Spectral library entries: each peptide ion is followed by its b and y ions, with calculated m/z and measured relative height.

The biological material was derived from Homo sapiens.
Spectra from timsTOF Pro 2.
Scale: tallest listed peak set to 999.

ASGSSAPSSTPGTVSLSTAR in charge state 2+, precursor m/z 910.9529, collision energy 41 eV
    303.130   820 [b4]
    461.199   999 [b6]
    634.352   829 [y6]
    732.316   744 [b9]
    833.364   877 [b10]
    834.468   377 [y8]
    988.542   452 [y10]
    1176.622   358 [y12]
    1360.707   622 [y14]

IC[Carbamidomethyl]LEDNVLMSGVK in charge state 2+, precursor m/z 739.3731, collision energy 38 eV
    274.122   571 [b2]
    303.203   796 [y3]
    387.206   616 [b3]
    390.235   330 [y4]
    516.249   691 [b4]
    521.275   714 [y5]
    631.276   511 [b5]
    634.359   999 [y6]
    733.428   639 [y7]
    745.319   323 [b6]
    844.387   300 [b7]
    847.471   992 [y8]
    957.471   406 [b8]
    962.498   759 [y9]
    1091.540   992 [y10]
    1204.624   691 [y11]
    1364.655   383 [y12]

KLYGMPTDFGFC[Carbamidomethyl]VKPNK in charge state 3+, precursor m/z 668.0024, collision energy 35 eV
    242.186   54 [b2]
    261.156   115 [y2]
    358.208   270 [y3]
    373.205   185 [y6²⁺]
    396.210   133 [b7²⁺]
    405.250   41 [b3]
    446.739   34 [y7²⁺]
    453.723   66 [b8²⁺]
    462.271   46 [b4]
    475.250   123 [y8²⁺]
    486.303   301 [y4]
    527.257   45 [b9²⁺]
    548.784   183 [y9²⁺]
    555.768   56 [b10²⁺]
    585.372   377 [y5]
    593.312   476 [b5]
    606.298   67 [y10²⁺]
    629.302   38 [b11²⁺]
    656.821   34 [y11²⁺]
    690.364   76 [b6]
    705.348   999 [y12²⁺]
    709.318   29 [b12²⁺]
    745.403   758 [y6]
    770.868   88 [y13²⁺]
    791.412   103 [b7]
    799.379   113 [y14²⁺]
    871.426   64 [b15²⁺]
    880.910   204 [y15²⁺]
    892.471   190 [y7]
    906.439   389 [b8]
    928.447   50 [b16²⁺]
    937.452   177 [y16²⁺]
    949.492   242 [y8]
    1053.507   67 [b9]
    1096.561   94 [y9]
    1110.529   217 [b10]
    1211.588   66 [y10]
    1257.597   53 [b11]
    1312.635   68 [y11]
    1409.688   17 [y12]
    1417.628   76 [b12]
    1516.696   63 [b13]
    1597.750   31 [y14]

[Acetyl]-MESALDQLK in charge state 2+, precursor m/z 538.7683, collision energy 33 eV
    260.197   216 [y2]
    303.101   127 [b2]
    388.255   129 [y3]
    390.133   123 [b3]
    461.170   174 [b4]
    503.282   402 [y4]
    616.366   999 [y5]
    687.404   509 [y6]
    774.436   959 [y7]
    903.478   326 [y8]